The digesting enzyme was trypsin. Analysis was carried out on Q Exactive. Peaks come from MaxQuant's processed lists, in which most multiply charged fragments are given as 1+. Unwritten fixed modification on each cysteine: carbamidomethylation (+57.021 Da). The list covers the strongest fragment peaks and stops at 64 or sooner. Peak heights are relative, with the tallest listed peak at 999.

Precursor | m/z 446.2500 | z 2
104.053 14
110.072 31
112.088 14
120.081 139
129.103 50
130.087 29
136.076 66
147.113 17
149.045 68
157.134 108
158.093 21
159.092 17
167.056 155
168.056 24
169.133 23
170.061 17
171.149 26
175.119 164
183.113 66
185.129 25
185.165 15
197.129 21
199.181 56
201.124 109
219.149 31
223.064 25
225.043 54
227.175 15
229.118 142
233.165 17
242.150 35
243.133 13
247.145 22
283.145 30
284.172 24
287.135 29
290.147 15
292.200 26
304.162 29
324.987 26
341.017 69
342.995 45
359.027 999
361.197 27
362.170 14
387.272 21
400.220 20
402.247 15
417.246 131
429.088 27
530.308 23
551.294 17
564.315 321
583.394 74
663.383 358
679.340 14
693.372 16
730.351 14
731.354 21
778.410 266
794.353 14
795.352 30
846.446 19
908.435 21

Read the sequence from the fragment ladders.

For the precursor at m/z 446.2500 in charge state 2+, the neutral mass is 890.485 Da.

y series (read from the C-terminus; start 19.018, water plus a proton):
y1 175.119: +156.101 = R
y2 304.162: +129.043 = E
y3 417.246: +113.084 = L/I
y4 564.315: +147.069 = F
y5 663.383: +99.068 = V
y6 778.410: +115.027 = D
Between the last y ion and the whole peptide (MH+): 113.08 = L/I

The peptide matched here is LDVFLER; its mass is calculated as 890.486 Da. These steps cannot tell L from I.

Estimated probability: 0.99
Peak annotations: 112.09 R-NH3 immonium | 120.08 F immonium | 158.09 y(1)-NH3 | 175.12 y(1) | 201.12 a(2) | 229.12 b(2) | 287.14 y(2)-NH3 | 304.16 y(2) | 362.17 internal DVF | 400.22 y(3)-NH3 | 417.25 y(3) | 564.32 y(4) | 663.38 y(5) | 778.41 y(6)